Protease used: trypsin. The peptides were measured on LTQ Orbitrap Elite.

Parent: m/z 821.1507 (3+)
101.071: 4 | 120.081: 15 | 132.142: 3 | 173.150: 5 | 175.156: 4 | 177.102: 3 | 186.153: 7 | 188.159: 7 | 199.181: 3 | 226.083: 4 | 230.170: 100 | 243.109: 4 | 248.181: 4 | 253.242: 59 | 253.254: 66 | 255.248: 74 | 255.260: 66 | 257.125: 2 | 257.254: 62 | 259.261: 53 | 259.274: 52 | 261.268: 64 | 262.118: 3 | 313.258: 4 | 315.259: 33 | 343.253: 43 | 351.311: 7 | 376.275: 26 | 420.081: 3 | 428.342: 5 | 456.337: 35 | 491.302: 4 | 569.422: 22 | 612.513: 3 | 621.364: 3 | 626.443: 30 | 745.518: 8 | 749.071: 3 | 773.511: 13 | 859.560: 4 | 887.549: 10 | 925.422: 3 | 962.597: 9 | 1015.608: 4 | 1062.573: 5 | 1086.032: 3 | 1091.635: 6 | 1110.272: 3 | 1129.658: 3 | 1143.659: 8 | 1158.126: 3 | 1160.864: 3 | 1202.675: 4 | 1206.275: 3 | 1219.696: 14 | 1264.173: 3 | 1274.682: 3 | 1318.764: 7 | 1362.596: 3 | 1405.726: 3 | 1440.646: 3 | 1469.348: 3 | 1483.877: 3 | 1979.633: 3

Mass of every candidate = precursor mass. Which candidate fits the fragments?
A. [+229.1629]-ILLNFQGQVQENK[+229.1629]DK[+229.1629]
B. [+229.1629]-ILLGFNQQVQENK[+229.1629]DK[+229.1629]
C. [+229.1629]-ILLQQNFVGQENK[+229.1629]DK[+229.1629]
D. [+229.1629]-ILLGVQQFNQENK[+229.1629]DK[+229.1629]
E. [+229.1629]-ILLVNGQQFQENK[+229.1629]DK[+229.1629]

Pick B, [+229.1629]-ILLGFNQQVQENK[+229.1629]DK[+229.1629].

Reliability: very strong
Peak annotations: 101.071 -> immonium Q, 120.081 -> immonium F, 230.170 -> cleaved tag, 315.259 -> a1, 343.253 -> b1, 376.275 -> y1, 428.342 -> a2, 456.337 -> b2, 491.302 -> y2, 569.422 -> b3, 626.443 -> b4, 745.518 -> a5, 773.511 -> b5, 859.560 -> a6, 887.549 -> b6, 962.597 -> y4, 1015.608 -> b7, 1091.635 -> y5, 1143.659 -> b8, 1202.675 -> y6-NH3, 1219.696 -> y6, 1318.764 -> y7